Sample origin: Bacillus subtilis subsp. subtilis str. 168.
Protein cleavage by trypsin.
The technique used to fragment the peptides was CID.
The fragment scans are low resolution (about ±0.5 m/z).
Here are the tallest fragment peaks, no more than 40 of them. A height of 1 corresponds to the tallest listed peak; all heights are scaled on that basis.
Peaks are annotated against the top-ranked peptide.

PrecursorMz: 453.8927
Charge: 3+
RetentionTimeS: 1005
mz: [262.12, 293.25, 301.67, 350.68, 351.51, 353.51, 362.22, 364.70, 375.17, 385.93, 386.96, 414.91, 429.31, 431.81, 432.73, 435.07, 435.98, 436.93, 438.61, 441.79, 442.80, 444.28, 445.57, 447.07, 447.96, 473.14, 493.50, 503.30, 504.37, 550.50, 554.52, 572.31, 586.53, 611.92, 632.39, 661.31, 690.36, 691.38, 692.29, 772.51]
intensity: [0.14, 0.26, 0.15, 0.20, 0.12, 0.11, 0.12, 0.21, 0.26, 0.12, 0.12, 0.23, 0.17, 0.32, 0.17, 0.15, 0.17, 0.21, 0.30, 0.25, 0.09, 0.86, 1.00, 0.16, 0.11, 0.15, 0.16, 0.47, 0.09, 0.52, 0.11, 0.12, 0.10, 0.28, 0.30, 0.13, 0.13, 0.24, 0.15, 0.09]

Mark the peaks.
y2 +SR at 262.12; y3 +L at 375.17; y4 +Q at 503.30; y5 +E at 632.39; y9 2+ at 554.52; y10 2+ +D at 611.92; b6 2+ at 364.70; b7 2+ +E at 429.31; b8 2+ +Q at 493.50; y4 iso1 at 504.37

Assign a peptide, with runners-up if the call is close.
HDKEAFEQLSR (99%)

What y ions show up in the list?
y2, y3, y4, y5, y9 and y10.

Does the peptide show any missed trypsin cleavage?
1 in total, after K3.